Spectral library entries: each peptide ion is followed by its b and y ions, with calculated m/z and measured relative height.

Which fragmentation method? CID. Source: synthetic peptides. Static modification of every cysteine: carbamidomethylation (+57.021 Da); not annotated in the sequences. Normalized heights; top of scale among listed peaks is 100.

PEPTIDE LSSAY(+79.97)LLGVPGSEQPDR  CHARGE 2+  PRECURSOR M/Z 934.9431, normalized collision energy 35
387.199,2.0 (y3);515.257,2.0 (y4);602.222,1.0 (b5);715.306,3.0 (b6);828.390,7.0 (b7);834.885,2.0 (y15(2+));885.412,100.0 (b8);984.480,54.0 (b9);1041.496,16.0 (y10);1154.580,3.0 (y11)
1267.664,3.0 (y12);1354.629,1.0 (b13);1482.688,2.0 (b14)

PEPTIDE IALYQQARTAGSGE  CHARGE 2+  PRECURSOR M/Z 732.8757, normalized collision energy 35
292.114,5.5 (y3);298.213,14.6 (b3);420.173,9.1 (y5);461.276,10.9 (b4);472.769,1.8 (b8(2+));502.741,12.7 (y10(2+));521.220,43.6 (y6);584.273,14.6 (y11(2+));587.322,9.1 (b11(2+));589.334,20.0 (b5)
640.815,60.0 (y12(2+));659.349,14.6 (b13(2+));676.334,10.9 (y13(2+));677.321,72.7 (y7);717.393,20.0 (b6);748.358,65.5 (y8);788.430,36.4 (b7);876.417,67.3 (y9);944.531,100.0 (b8);1004.476,69.1 (y10)
1045.579,30.9 (b9);1167.539,40.0 (y11);1280.623,10.9 (y12)

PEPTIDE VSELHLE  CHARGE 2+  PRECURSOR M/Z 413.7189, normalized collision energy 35
148.060,4.0 (y1);187.108,34.0 (b2);261.145,6.0 (y2);316.150,4.0 (b3);320.669,1.0 (y5(2+));340.192,3.0 (b6(2+));364.185,7.0 (y6(2+));398.203,10.0 (y3);429.234,2.0 (b4);511.287,24.0 (y4)
566.293,6.0 (b5);640.330,100.0 (y5);679.377,7.0 (b6);727.362,76.0 (y6)

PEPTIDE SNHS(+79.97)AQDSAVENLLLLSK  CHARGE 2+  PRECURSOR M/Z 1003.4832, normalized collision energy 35
339.141,5.0 (b3);347.229,20.0 (y3);460.313,23.0 (y4);489.669,3.0 (b9(2+));506.139,4.0 (b4);550.340,3.0 (y10(2+));573.397,29.0 (y5);593.856,4.0 (y11(2+));651.369,10.0 (y12(2+));686.481,12.0 (y6)
705.235,29.0 (b6);717.288,17.0 (b13(2+));800.524,19.0 (y7);820.262,34.0 (b7);830.372,6.0 (b15(2+));834.416,6.0 (y15(2+));886.914,32.0 (b16(2+));902.946,100.0 (y16(2+));907.294,11.0 (b8);929.567,50.0 (y8)
930.430,33.0 (b17(2+));978.331,8.0 (b9);1028.635,38.0 (y9);1077.400,20.0 (b10);1099.672,13.0 (y10);1186.704,62.0 (y11);1206.442,14.0 (b11);1301.731,30.0 (y12);1320.485,6.0 (b12);1429.790,21.0 (y13)
1433.569,9.0 (b13);1500.827,21.0 (y14);1546.653,15.0 (b14);1659.737,20.0 (b15);1667.825,8.0 (y15);1772.821,12.0 (b16);1804.884,3.0 (y16);1859.854,3.0 (b17)